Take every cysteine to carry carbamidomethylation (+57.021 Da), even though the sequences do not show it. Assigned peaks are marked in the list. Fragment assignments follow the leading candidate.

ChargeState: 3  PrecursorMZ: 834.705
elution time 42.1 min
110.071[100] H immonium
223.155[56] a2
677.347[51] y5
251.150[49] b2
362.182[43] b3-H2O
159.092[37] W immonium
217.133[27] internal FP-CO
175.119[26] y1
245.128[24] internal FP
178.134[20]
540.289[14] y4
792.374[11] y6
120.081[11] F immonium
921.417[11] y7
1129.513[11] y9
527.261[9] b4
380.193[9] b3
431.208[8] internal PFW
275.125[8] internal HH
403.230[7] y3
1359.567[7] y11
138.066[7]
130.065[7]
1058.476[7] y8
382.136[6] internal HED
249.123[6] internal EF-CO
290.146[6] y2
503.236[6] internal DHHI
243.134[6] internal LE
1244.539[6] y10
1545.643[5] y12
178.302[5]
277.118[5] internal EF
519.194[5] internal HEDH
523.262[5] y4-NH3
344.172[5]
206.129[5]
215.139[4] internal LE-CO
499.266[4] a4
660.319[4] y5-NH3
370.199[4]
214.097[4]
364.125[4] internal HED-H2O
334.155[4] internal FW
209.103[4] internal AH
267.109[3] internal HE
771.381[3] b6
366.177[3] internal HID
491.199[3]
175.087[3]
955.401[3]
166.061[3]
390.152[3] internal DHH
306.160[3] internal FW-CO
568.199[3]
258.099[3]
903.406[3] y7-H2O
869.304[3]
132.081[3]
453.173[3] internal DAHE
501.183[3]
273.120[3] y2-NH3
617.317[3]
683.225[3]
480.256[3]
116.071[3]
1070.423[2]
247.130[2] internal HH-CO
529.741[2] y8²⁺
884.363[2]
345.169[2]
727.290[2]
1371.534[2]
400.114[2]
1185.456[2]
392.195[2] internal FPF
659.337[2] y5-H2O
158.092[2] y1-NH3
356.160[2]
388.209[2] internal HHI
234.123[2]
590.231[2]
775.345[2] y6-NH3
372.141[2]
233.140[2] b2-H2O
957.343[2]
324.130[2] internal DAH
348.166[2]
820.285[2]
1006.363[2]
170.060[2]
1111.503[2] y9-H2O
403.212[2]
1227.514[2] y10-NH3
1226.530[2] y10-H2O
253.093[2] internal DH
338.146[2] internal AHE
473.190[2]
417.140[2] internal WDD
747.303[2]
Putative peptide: HLEFPFWWDDAHEDHHIDR
Assignment confidence: 0.99
Other contenders: none found
Modified residues: none | Theoretical neutral mass: 2501.0937 Da | Intensity explained: 83% | Bonds covered: 16 of 18 | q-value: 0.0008 | Measured neutral mass: 2501.093 Da | Peptide ends: one end was not made by the enzyme | Residues the ladder does not order: H1-L2, P5-F6

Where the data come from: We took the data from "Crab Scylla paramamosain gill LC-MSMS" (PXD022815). The sample comes from Scylla paramamosain. The proteins were cleaved with trypsin. Acquisition details: instrument Orbitrap Fusion Lumos, fragmentation HCD.